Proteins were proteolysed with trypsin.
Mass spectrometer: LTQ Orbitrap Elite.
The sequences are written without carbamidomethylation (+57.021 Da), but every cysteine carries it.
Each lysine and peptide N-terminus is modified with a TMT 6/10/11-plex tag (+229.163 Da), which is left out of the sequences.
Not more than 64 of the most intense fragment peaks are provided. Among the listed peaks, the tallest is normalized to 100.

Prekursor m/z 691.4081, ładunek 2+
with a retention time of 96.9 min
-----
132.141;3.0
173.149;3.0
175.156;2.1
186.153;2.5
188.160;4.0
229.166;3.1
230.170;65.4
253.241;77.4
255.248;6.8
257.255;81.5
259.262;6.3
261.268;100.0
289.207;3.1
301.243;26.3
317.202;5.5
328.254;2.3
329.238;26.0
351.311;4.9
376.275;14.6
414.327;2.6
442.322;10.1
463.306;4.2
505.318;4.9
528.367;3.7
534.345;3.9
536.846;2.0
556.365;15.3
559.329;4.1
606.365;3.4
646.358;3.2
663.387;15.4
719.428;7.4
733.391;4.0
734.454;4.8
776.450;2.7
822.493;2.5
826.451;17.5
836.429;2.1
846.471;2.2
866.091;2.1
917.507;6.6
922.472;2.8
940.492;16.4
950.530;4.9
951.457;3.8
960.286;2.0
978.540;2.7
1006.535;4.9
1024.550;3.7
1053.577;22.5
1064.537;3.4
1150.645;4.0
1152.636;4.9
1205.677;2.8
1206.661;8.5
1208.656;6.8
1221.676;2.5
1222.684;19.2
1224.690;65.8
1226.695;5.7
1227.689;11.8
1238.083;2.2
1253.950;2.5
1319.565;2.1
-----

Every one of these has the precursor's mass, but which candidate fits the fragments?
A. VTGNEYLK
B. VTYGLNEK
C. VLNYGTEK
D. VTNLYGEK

Answer: C
b and y ion matches: 4 for A, 5 for B, 13 for C and 5 for D.

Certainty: 0.99
Peak identities:
230.170,cleaved tag
301.243,a1
329.238,b1
376.275,y1
414.327,a2
442.322,b2
505.318,y2
528.367,a3
556.365,b3
606.365,y3
646.358,y4-NH3
663.387,y4
719.428,b4
776.450,b5
826.451,y5
940.492,y6
978.540,a7
1006.535,b7
1053.577,y7